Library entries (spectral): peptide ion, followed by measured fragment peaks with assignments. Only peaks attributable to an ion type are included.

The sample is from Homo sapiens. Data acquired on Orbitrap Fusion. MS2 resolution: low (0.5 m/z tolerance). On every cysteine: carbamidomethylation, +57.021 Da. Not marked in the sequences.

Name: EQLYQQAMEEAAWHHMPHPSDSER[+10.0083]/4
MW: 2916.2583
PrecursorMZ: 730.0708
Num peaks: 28
159.05 138 immonium W
185.08 340 y1
201.15 149 y3²⁺
240.06 751 b2-H2O
258.07 429 b2
350.82 153 y6²⁺
353.10 369 b3-H2O
371.19 159 b3
401.17 366 y3
534.17 142 b4
603.21 142 y5
670.38 264 y11²⁺
700.27 613 y6
701.28 259 y6+i
763.38 250 y12²⁺
834.46 239 y14²⁺
889.99 171 y15-H2O²⁺
934.35 999 y8
935.35 496 y8+i
954.48 192 y16-H2O²⁺
963.51 306 y16²⁺
1064.56 386 y18²⁺
1065.43 563 y9
1066.41 242 y9+i
1103.47 147 b9-H2O
1128.74 168 y19²⁺
1202.43 248 y10
1203.50 215 y10+i
Conf.: confident

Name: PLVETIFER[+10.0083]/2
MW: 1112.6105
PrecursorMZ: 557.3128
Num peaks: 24
120.05 89 immonium F
167.06 31 y1-H2O
183.13 999 a2
185.08 272 y1
211.12 682 b2
296.09 42 y2-H2O
310.13 84 b3
314.18 42 y2
439.32 46 b4
443.20 117 y3-H2O
461.23 77 y3
522.30 34 b5-H2O
574.33 90 y4
575.25 29 y4+i
675.33 355 y5
676.33 116 y5+i
786.39 79 y6-H2O
804.40 586 y6
805.40 267 y6+i
885.40 66 y7-H2O
903.44 963 y7
904.42 526 y7+i
1016.53 418 y8
1017.53 266 y8+i
Conf.: confident

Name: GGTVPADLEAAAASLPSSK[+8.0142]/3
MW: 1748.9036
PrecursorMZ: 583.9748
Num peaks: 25
155.05 177 y1
198.05 375 b3-H2O
216.10 272 b3
242.12 170 y2
287.18 107 a4
297.16 231 b4-H2O
315.20 86 b4
329.09 89 y3
408.21 139 y4-H2O
426.22 999 y4
427.14 147 y4+i
539.30 171 y5
597.27 125 b14-H2O²⁺
626.34 358 y6
627.33 87 y6+i
697.35 337 y7
698.36 131 y7+i
768.41 291 y8
769.44 109 y8+i
822.38 120 b9-H2O or y9-NH3
839.37 181 y9
893.38 80 b10-H2O or y10-NH3
910.42 161 y10
911.40 78 b10
1039.56 82 y11
Conf.: confident

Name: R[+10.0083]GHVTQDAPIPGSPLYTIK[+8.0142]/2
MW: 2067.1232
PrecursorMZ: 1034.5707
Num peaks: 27
224.12 66 b2
268.20 114 y2
369.28 163 y3
532.35 143 y4
543.42 111 b10²⁺ or b5-H2O
672.27 68 b6-NH3
742.43 181 y6
743.50 102 y6+i
786.38 138 b7-H2O
804.43 416 b7
805.40 168 b7+i
829.44 63 y7
850.57 65 b16²⁺
875.43 179 b8
876.43 94 b8+i
886.53 64 y8
983.58 357 y9
984.56 226 y9+i
1025.81 290 precursor-H2O²⁺
1085.51 999 b10
1086.48 696 b10+i
1239.58 64 b12
1264.62 100 y12
1308.60 109 b13-H2O
1309.58 96 b13-H2O+i
1326.59 280 b13
1327.61 226 b13+i
Conf.: confident

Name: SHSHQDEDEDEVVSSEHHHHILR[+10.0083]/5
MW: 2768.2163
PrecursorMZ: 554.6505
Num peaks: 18
185.10 205 y1
225.08 248 b2
298.19 120 y2
411.30 252 y3
468.84 486 b8²⁺
480.37 314 y7²⁺
548.35 436 y4
549.38 213 y4+i
590.91 791 b10²⁺
631.95 999 y10²⁺
655.35 376 b11²⁺
681.43 592 y11²⁺
685.43 396 y5
686.46 227 y5+i
731.10 112 y12²⁺
822.42 355 y6
823.42 179 y6+i
1180.33 118 b10 or b20²⁺
Conf.: confident